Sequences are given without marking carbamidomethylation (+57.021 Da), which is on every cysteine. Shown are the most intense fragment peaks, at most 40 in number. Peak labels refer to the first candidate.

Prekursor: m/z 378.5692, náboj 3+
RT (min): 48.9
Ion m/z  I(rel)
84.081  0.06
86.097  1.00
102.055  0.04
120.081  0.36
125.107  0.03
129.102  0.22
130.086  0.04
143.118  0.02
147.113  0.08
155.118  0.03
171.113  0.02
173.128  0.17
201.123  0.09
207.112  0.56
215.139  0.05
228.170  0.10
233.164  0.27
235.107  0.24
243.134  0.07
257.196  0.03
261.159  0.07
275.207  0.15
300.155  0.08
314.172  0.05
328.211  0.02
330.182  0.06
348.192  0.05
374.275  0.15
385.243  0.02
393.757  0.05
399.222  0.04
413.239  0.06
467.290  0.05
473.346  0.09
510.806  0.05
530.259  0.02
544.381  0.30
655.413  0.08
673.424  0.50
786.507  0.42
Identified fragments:
ion	m/z
immonium K-NH3	84.08
immonium L/I	86.10
immonium E	102.06
immonium F	120.08
y1-H2O	129.10
y1-NH3	130.09
int. AV-CO	143.12
y1	147.11
int. AV	171.11
a2	173.13
b2	201.12
int. SF-CO	207.11
int. LE-CO	215.14
int. VK	228.17
int. FL-CO	233.16
int. SF	235.11
int. LE	243.13
y2-H2O	257.20
int. FL	261.16
y2	275.21
int. EAV	300.16
int. LEA	314.17
y6-H2O^2+	328.21
b3-H2O	330.18
b3	348.19
y3	374.28
y7-NH3^2+	385.24
y7^2+	393.76
int. EAVV	399.22
int. LEAV	413.24
y8^2+	467.29
y4	473.35
y9^2+	510.81
y5	544.38
y6-H2O	655.41
y6	673.42
y7	786.51
Proposed peptide: LSFLEAVVKK
Estimated confidence: near certain
Modifications: none; Chemical formula: C54H92N12O14; Mass error: +0.2 ppm; Observed mass: 1132.686 Da

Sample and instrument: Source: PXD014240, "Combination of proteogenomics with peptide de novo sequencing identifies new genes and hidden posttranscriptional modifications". Species: Sordaria macrospora. The protease used was trypsin.